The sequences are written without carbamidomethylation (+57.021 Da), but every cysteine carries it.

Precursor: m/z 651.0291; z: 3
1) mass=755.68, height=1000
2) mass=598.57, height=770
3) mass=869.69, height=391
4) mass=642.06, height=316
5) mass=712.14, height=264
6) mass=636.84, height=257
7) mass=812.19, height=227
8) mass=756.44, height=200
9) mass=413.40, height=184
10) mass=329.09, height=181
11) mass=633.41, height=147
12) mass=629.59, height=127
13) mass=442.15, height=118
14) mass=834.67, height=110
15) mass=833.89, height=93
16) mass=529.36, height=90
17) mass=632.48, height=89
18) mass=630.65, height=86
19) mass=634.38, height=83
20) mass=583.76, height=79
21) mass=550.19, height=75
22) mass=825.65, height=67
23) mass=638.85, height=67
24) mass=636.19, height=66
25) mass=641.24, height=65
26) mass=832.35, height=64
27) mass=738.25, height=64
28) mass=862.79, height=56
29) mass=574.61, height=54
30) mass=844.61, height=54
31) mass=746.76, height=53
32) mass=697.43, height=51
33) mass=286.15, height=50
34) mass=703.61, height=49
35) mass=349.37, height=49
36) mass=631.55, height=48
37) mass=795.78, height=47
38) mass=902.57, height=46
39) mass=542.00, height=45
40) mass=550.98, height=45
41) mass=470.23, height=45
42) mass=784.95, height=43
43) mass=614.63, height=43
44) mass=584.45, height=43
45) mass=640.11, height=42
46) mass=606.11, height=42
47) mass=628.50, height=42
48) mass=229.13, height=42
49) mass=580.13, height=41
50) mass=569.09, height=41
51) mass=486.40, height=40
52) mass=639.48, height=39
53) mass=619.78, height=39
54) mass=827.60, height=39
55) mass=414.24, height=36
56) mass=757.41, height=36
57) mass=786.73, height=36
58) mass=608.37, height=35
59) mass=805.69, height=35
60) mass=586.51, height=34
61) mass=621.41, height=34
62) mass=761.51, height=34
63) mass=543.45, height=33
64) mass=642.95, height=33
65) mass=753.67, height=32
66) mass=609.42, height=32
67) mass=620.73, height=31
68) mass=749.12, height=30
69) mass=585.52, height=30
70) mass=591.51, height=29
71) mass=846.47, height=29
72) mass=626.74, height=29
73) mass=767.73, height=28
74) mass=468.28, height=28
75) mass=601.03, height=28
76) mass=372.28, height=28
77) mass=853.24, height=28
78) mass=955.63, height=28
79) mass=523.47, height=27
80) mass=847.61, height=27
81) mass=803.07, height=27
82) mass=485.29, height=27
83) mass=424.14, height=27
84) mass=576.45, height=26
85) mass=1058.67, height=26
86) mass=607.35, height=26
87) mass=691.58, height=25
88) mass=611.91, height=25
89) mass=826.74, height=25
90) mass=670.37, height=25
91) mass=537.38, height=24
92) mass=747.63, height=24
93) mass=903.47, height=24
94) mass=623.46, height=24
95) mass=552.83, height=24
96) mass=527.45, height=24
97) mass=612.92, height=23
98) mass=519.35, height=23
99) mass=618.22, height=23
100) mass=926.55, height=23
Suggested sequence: (+43.01)-GIDLSQVPTGDPLGRVRK
How sure: tentative
Measured neutral mass: 1950.065 Da
Explained peaks: 755.68 [y14(2+)] | 598.57 [y11(2+)] | 869.69 [y16(2+)] | 712.14 [y13(2+)] | 812.19 [y15(2+)] | 413.40 [y7(2+)] | 329.09 [b3] | 442.15 [b4] | 529.36 [b5]

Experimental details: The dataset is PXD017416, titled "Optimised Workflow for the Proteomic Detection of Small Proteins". The sample was obtained from Bacillus subtilis subsp. subtilis str. 168. The sample: strain: 168 trp+; material: cells; extract: Lys-C digest; method: LTQ Orbitrap Elite, CID. Acquired with CID fragmentation. Expect fragment mass errors of up to 0.5 m/z.